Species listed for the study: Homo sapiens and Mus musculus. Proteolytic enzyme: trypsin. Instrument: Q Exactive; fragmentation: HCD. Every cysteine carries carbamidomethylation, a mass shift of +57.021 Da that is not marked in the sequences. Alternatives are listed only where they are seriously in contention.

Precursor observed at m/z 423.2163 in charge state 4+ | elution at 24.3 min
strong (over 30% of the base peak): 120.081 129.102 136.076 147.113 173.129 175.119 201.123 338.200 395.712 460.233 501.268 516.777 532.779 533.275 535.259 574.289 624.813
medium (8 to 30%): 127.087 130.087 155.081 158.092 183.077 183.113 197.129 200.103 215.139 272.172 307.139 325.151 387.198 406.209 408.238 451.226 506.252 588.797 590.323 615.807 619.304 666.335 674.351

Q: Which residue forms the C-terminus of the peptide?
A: Arginine (R).

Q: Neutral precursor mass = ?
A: Taking the proton mass 1.00728 off the m/z and then multiplying by 4 gives 1688.836 Da.

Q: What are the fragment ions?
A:
  127.09 a2
  155.08 b2
  158.09 y1-NH3
  173.13 int. TV-CO
  175.12 y1
  183.11 int. TV-H2O
  201.12 int. TV
  325.15 b4-H2O
  338.20 y5++
  387.20 y6-NH3++
  395.71 y6++
  451.23 y7-H2O++
  460.23 y7++
  516.78 y8++
  574.29 y9++
  615.81 y10-H2O++
  624.81 y10++
  674.35 y11++

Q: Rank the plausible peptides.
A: GPSTVTDLEDTKRDR
Posterior probability: 99%
Not ruled out: -

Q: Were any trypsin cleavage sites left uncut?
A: 2, C-terminal to K12 and R13.